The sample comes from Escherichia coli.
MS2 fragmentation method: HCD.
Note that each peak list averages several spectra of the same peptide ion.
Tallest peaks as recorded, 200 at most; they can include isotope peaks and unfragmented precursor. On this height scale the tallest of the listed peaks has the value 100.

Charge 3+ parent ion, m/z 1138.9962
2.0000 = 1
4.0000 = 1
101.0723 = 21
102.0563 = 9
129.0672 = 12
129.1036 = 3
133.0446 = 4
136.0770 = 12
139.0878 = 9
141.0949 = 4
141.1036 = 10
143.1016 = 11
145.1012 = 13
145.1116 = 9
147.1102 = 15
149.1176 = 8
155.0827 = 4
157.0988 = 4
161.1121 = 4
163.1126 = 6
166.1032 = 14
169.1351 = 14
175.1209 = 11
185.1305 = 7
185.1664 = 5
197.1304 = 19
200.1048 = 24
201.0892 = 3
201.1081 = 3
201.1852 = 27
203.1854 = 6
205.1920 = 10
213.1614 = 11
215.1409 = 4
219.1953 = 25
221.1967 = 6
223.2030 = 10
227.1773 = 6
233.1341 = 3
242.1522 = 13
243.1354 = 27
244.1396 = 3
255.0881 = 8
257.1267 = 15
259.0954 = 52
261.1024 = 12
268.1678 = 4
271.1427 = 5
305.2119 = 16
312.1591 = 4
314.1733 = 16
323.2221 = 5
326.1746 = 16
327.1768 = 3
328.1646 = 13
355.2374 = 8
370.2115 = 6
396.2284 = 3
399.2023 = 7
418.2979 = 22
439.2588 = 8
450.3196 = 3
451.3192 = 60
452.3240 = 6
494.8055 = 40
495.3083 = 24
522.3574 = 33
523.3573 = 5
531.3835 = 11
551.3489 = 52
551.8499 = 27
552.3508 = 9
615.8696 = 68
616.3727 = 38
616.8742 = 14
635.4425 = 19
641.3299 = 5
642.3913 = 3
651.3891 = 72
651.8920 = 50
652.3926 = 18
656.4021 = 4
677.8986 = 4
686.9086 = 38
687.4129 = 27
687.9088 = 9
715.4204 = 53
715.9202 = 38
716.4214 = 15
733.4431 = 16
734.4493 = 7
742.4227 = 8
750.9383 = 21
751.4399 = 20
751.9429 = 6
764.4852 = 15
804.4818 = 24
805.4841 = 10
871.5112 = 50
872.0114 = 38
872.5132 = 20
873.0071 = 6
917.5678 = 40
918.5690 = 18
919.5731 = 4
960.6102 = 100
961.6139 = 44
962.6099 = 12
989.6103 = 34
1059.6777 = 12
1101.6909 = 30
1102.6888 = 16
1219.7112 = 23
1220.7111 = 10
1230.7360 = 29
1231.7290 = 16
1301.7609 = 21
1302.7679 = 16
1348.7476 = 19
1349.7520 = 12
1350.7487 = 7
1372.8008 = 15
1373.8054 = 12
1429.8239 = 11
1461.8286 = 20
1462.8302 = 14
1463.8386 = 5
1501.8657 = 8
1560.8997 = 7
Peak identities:
  451.3192 y1 +K(itraq8)
  522.3574 y2 +A
  635.4425 y3 +L
  764.4852 y4 +E
  960.6102 y6 +PV
  1059.6777 y7 +V
  1219.7112 y8 +C(cam)
  1348.7476 y9 +E
  1461.8286 y10 +L
  1560.8997 y11 +V
  418.2979 b1 +(itraq8)-L
  531.3835 b2 +L
  733.4431 b4 +SD
  804.4818 b5 +A
  917.5678 b6 +L
  1101.6909 b8 +AL
  1230.7360 b9 +E
  1301.7609 b10 +A
  1372.8008 b11 +A
  1429.8239 b12 +G
  200.1048 internal AAG
  257.1267 internal GAQ
  271.1427 internal AAGA
  314.1733 internal ALE
  326.1746 internal PVE
  328.1646 internal AGAQ
  355.2374 internal QLL
  370.2115 internal GAQL
  439.2588 internal PVEL
  101.0723 immonium Q
  102.0563 immonium E
  133.0446 immonium C(cam)
  305.2119 intact tag
  201.1081 internal AAG isotope
  327.1768 internal PVE isotope
  452.3240 y1 isotope
  523.3573 y2 isotope
  734.4493 b4 isotope
  805.4841 b5 isotope
  918.5690 b6 isotope
  919.5731 b6 2nd isotope
  961.6139 y6 isotope
  962.6099 y6 2nd isotope
  1102.6888 b8 isotope
  1220.7111 y8 isotope
  1231.7290 b9 isotope
  1302.7679 b10 isotope
  1349.7520 y9 isotope
  1350.7487 y9 2nd isotope
  1373.8054 b11 isotope
  1462.8302 y10 isotope
  1463.8386 y10 2nd isotope
Putative peptide: (itraq8)-LLSDALALEAAGAQLLVLEC(cam)VPVELAK(itraq8) (confidence 99%)
Formula: C140[13C]14H264N36[15N]2O45S
Calculated mass: 3413.9669 Da
Share of listed intensity explained: 42%
Cleavages seen: 20 of 26
From protein: 3-methyl-2-oxobutanoate hydroxymethyltransferase (panB, P31057)
Position in protein: 163-189
Residues whose order the peaks leave open: S3-D4, A7-L8, A13-L16, P22-V23